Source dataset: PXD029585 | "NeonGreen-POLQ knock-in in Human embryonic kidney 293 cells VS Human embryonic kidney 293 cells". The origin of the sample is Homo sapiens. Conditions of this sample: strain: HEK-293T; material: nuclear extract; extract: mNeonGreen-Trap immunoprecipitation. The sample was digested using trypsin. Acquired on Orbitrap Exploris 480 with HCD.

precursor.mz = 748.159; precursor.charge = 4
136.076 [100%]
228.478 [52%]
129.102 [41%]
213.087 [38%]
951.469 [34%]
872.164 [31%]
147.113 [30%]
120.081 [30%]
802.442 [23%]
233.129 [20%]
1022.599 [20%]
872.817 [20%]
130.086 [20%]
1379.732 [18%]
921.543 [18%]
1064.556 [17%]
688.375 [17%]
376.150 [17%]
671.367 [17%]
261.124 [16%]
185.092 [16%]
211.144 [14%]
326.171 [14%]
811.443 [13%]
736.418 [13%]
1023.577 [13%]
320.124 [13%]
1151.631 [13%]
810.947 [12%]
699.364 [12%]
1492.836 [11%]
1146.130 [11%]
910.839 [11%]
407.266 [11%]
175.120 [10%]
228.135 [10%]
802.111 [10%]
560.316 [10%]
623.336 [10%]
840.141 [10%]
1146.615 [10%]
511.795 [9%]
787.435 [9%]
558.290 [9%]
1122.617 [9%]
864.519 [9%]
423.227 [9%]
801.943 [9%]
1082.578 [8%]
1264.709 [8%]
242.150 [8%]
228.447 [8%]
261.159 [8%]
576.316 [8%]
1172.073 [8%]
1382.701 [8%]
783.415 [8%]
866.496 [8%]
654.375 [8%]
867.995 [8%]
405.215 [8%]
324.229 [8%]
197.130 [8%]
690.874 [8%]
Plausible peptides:
  YPDPLIKVNDTIQIDLETGKITDFIK | secure, 99%
Mods: none; Theoretical neutral mass: 2988.6060 Da; Cleavages seen: 16 of 25; From protein: Small ribosomal subunit protein eS4, X isoform (RPS4X, P62701); Residues: 149-174; Species: Homo sapiens
Ion assignments:
  147.113 y(1)
  407.266 y(3)
  623.336 y(5)
  736.418 y(6)
  864.519 y(7)
  921.543 y(8)
  1022.599 y(9)
  511.795 y(9)²⁺
  1151.631 y(10)
  576.316 y(10)²⁺
  1264.709 y(11)
  1379.732 y(12)
  1492.836 y(13)
  810.947 y(14)²⁺
  1146.130 y(20)²⁺
  802.111 y(21)³⁺
  872.164 y(23)³⁺
  654.375 y(23)⁴⁺
  261.124 b(2)
  376.150 b(3)
  699.364 b(6)
  129.102 y(1)-H2O
  130.086 y(1)-NH3
  801.943 y(14)-H2O²⁺
  802.442 y(14)-NH3²⁺
  233.129 a(2)
  185.092 int PD-CO
  211.144 int PL
  213.087 int PD
  242.150 int IQ
  261.159 int FI
  324.229 int PLI
  326.171 int DPL
  423.227 int PDPL
  120.081 Imm-F
  136.076 Imm-Y
  811.443 y(14)²⁺ iso1